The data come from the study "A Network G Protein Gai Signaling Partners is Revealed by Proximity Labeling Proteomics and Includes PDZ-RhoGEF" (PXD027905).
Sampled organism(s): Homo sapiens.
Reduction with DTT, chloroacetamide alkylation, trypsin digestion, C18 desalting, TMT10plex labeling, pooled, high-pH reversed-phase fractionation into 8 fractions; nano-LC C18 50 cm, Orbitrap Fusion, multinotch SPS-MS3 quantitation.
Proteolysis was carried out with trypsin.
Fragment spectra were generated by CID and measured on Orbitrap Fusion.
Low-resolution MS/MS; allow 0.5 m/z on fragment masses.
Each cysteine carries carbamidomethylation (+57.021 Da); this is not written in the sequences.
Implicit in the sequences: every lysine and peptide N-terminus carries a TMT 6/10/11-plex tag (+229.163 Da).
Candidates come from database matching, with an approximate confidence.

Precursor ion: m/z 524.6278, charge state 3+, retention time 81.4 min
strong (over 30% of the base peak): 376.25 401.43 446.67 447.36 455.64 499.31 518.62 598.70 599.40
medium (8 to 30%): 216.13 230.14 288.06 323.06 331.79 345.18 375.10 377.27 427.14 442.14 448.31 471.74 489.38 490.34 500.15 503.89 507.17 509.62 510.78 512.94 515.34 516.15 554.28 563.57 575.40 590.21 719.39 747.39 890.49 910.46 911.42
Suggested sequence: LSSETYSQAK
Confidence: secure
PTMs: only the fixed ones | Bonds covered: 5 of 9 | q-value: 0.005 | Protein match: RNA cytosine C(5)-methyltransferase NSUN2 (NSUN2, Q08J23) | Residues: 641-650 | Residues whose order the peaks leave open: L1-T5
Marked peaks:
m/z 376.25: y1
m/z 447.36: y2
m/z 575.40: y3
m/z 331.79: y4 2+
m/z 747.39: b5
m/z 910.46: b6
m/z 455.64: b6 2+
m/z 598.70: b9 2+
m/z 446.67: b6-H2O 2+
m/z 490.34: b7-H2O 2+
m/z 554.28: b8-H2O 2+
m/z 489.38: a3
m/z 499.31: b7 2+ or b3-H2O
m/z 518.62: precursor-H2O 3+
m/z 377.27: y1 M+1
m/z 448.31: y2 M+1
m/z 911.42: b6 M+1